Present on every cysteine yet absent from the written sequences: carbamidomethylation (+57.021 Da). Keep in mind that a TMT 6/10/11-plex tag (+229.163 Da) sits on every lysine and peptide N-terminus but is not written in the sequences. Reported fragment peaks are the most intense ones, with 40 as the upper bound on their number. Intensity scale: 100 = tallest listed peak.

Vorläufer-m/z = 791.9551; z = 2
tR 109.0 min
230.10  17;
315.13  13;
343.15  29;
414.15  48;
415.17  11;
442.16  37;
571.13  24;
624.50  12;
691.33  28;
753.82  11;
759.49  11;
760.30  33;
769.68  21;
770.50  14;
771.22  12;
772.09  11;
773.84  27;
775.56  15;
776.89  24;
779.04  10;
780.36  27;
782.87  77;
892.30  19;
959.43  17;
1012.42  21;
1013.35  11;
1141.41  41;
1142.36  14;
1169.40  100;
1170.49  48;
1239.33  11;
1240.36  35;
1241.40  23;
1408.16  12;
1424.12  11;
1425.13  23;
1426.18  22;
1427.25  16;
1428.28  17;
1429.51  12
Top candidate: LAPLGTTEEPLGR
Certainty: 99%
Theoretical neutral mass: 1581.8929 Da
Share of listed intensity explained: 58%
Cleavages seen: 5 of 12
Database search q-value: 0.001
From protein: Arf-GAP with GTPase, ANK repeat and PH domain-containing protein 2 (Agap2, Q3UHD9)
Location: 1038-1050
Measured neutral mass: 1581.896 Da
Specificity: one end was not made by the enzyme
Peak annotations: 442.16 -> y4, 571.13 -> y5, 959.43 -> y9, 1169.40 -> y11, 1240.36 -> y12, 343.15 -> b1, 414.15 -> b2, 624.50 -> b4, 1012.42 -> b8, 1141.41 -> b9, 315.13 -> a1, 782.87 -> precursor-H2O^2, 415.17 -> b2 M+1, 1013.35 -> b8 M+1, 1142.36 -> b9 M+1, 1170.49 -> y11 M+1, 1241.40 -> y12 M+1

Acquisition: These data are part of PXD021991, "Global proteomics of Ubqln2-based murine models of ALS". Species in the dataset: Homo sapiens and Mus musculus. The sample: material: hippocampus; tmt channels: Ubqln2 knockout and wild type littermates mixed; method: TMT10-plex SPS-MS3, Orbitrap Fusion; fraction: 6. Proteins were subjected to digestion with trypsin. Fragmented by CID. Low-resolution MS/MS; allow 0.5 m/z on fragment masses.